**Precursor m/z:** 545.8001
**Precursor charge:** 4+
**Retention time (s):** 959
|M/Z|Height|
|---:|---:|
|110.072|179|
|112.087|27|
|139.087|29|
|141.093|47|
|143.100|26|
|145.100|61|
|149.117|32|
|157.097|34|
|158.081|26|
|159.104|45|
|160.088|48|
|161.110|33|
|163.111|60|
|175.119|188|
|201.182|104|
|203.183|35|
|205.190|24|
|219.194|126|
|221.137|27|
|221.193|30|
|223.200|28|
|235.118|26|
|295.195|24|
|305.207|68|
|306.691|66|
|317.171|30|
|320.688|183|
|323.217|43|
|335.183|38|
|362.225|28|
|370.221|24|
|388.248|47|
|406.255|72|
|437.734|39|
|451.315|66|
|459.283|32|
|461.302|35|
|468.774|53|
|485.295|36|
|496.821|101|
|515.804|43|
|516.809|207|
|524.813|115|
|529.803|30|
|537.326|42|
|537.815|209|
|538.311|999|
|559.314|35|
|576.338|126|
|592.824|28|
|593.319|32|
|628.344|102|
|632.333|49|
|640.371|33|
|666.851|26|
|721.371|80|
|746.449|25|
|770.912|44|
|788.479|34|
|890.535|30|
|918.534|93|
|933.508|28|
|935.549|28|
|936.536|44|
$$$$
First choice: (+304.21)-TPHVADAPNRHNDK(+304.21) [high]
PTMs: an iTRAQ 8-plex tag on the N-terminus and an iTRAQ 8-plex tag on K14; Monoisotopic mass: 2179.1708 Da; Mass error: +0.2 ppm; Explained intensity: 19%; Bonds covered: 6 of 13; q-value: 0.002; Protein: VWFA domain-containing protein (C7M84_015309, A0A423SR00); Taxon: Penaeus vannamei; Order taken from the database: P2-H3, A5-D6, P8-D13
Peak assignments: {"451.32": "y1", "592.82": "y7++", "628.34": "y8++", "721.37": "y10++", "770.91": "y11++", "406.26": "b1", "640.37": "b3", "320.69": "b3++", "370.22": "b4++", "485.30": "b2-H2O", "110.07": "Imm-H", "112.09": "Imm-R-NH3"}

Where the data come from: Sample from Penaeus vannamei. Sample details: material: hepatopancreas; treatment: white spot syndrome virus infection; time: 12 h post infection. The proteins underwent trypsin digestion. The spectra were recorded on Q Exactive HF.